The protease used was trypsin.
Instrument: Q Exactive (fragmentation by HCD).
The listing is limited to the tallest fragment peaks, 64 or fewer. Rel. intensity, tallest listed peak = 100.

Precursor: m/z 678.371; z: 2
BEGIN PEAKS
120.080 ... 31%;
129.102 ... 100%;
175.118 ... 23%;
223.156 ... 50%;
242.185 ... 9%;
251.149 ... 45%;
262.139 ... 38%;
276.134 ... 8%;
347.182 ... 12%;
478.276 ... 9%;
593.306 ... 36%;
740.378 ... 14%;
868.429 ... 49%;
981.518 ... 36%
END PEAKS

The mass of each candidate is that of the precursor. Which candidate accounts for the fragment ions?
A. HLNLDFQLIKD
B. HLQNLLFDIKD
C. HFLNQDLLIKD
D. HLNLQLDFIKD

A.

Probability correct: 0.99
Explained peaks: 120.080 = imm. F, 223.156 = a2, 242.185 = int(IK), 251.149 = b2, 262.139 = y2, 276.134 = int(FQ), 347.182 = b3-H2O, 478.276 = b4, 593.306 = b5, 740.378 = b6, 868.429 = b7, 981.518 = b8